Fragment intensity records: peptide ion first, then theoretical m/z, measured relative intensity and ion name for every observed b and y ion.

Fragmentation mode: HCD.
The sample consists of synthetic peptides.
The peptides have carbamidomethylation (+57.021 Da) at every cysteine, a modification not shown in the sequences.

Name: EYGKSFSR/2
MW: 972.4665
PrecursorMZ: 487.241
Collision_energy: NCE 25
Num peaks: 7
293.113 13 b2
341.188 40 y6++
409.219 13 y3
422.719 80 y7++
478.230 999 b4
496.251 107 y4
681.368 93 y6

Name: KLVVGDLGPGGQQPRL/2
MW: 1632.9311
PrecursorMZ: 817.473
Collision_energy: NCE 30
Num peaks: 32
242.186 170 b2
288.203 20 y2
341.255 519 b3
385.256 300 y3
426.738 30 y8++
440.323 400 b4
455.249 30 y9++
497.345 120 b5
511.791 20 y10++
513.314 120 y4
612.372 340 b6
641.373 30 y5
647.349 40 y13++
696.883 70 y14++
698.394 80 y6
725.456 290 b7
751.926 40 b15++
753.425 30 y15++
755.416 40 y7
782.477 190 b8
852.469 619 y8
909.490 999 y9
936.551 20 b10
993.573 20 b11
1022.574 549 y10
1121.631 30 b12
1137.601 210 y11
1194.623 839 y12
1249.690 70 b13
1293.691 519 y13
1392.759 170 y14
1505.844 20 y15

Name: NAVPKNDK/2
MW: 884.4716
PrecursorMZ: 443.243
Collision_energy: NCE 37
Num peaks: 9
147.113 300 y1
186.087 779 b2
262.140 70 y2
285.156 250 b3
301.169 140 y5++
376.183 609 y3
504.278 180 y4
601.330 999 y5
700.399 100 y6

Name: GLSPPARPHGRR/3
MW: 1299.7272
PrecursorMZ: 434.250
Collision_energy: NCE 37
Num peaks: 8
171.113 360 b2
175.119 769 y1
258.145 80 b3
457.254 50 b9++
473.776 999 y8++
522.302 360 y9++
565.818 190 y10++
622.353 70 y5

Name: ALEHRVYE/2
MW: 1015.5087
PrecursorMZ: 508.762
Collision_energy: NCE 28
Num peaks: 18
148.060 100 y1
185.128 390 b2
304.169 70 b5++
311.124 200 y2
314.171 40 b3
352.180 270 y5++
353.703 150 b6++
416.701 380 y6++
435.235 290 b7++
451.230 40 b4
473.243 380 y7++
566.293 230 y4
607.331 110 b5
703.352 709 y5
706.399 200 b6
832.395 999 y6
869.463 50 b7
945.479 50 y7

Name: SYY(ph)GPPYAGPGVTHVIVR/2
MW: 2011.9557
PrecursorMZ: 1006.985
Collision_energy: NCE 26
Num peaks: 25
175.119 240 y1
251.103 30 b2
274.187 120 y2
387.271 220 y3
486.340 80 y4
494.132 120 b3
551.154 140 b4
623.399 120 y5
648.207 50 b5
724.446 230 y6
731.912 999 y14++
760.423 470 y15++
881.937 360 y16++
908.323 150 b7
977.589 390 y9
979.360 350 b8
1034.611 959 y10
1036.381 140 b9
1105.648 410 y11
1268.711 40 y12
1365.764 190 y13
1462.817 50 y14
1519.838 50 y15
1626.699 40 b15
1838.851 40 b17

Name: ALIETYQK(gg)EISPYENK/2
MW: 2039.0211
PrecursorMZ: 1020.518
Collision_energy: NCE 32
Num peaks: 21
147.113 60 y1
185.128 350 b2
261.156 360 y2
298.213 260 b3
427.255 150 b4
528.303 110 b5
553.262 100 y4
650.314 999 y5
691.366 50 b6
737.346 929 y6
807.394 50 y12++
819.425 70 b7
850.430 270 y7
979.473 350 y8
1061.563 50 b8
1190.605 80 b9
1221.611 360 y9
1349.670 210 y10
1512.733 200 y11
1613.781 160 y12
1742.823 120 y13

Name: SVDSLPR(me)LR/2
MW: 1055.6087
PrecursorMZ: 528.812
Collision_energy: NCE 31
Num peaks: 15
175.119 170 y1
187.108 160 b2
278.190 70 y4++
288.203 20 y2
302.135 70 b3
334.732 30 y5++
378.248 999 y6++
389.167 70 b4
435.761 100 y7++
485.296 40 y8++
555.373 120 y4
755.489 30 y6
769.420 40 b7
870.516 70 y7
882.504 70 b8

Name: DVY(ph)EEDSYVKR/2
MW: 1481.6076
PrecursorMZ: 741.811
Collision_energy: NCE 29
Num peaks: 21
175.119 240 y1
215.103 260 b2
303.214 200 y2
402.282 150 y3
448.727 30 y7++
458.132 420 b3
513.249 40 y8++
565.346 130 y4
587.175 170 b4
634.763 999 y9++
652.378 440 y5
684.298 250 y10++
716.217 90 b5
767.405 380 y6
831.244 70 b6
896.447 460 y7
918.276 30 b7
1025.490 539 y8
1081.340 20 b8
1180.408 20 b9
1268.520 629 y9

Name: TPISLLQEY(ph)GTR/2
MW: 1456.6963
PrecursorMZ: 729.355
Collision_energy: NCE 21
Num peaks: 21
175.119 180 y1
199.108 160 b2
276.167 30 y2
312.192 559 b3
333.188 250 y3
399.224 360 b4
512.308 470 b5
576.218 260 y4
625.392 659 b6
630.305 569 y10++
678.832 579 y11++
705.260 410 y5
753.451 240 b7
833.319 539 y6
882.493 210 b8
946.403 999 y7
1059.487 370 y8
1125.523 150 b9
1146.519 939 y9
1259.603 150 y10
1283.592 50 b11